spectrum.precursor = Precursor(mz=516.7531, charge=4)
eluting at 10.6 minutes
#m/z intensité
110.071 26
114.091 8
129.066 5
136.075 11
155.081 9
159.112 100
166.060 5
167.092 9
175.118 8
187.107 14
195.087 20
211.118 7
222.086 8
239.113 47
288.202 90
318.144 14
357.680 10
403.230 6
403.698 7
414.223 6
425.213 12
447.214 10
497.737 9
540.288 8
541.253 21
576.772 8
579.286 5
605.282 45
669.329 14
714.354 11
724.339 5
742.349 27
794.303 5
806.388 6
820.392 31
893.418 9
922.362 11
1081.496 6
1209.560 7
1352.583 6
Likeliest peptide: SVTHPGYLGASTSHEHDLR
Probability: 99%
Alternatives: -
Modified residues: none; Theoretical neutral mass: 2062.9821 Da; Source protein: Kallikrein-12 (KLK12, Q9UKR0); Position in protein: 92-110; Protein's organism: Homo sapiens; Neutral mass: 2062.983 Da; Order not shown by the fragments: S1-V2, T3-H4, P5-G6
Peaks accounted for:
110.071 → imm(H)
129.066 → int(GA)
136.075 → imm(Y)
155.081 → int(PG)
159.112 → a2
175.118 → y1
187.107 → b2
211.118 → int(TH-CO)
239.113 → int(TH)
288.202 → y2
318.144 → int(PGY)
403.230 → y3
403.698 → y6^2+
425.213 → b4
447.214 → y7^2+
497.737 → y8^2+
540.288 → y4
541.253 → y9^2+
576.772 → y10^2+
579.286 → b6
605.282 → y11^2+
669.329 → y5
714.354 → a7
724.339 → b7-H2O
742.349 → b7
806.388 → y6
820.392 → y15^2+
893.418 → y7
1081.496 → y9
1209.560 → y11

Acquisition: Biological source: Homo sapiens. Development of a multiplex selected reaction monitoring assay for 15 human tissue kallikreins using synthetic heavy-labeled peptides. Performance was tested on several mass spectrometers and on seminal plasma, sweat and cervico-vaginal fluid. Fragmented using HCD.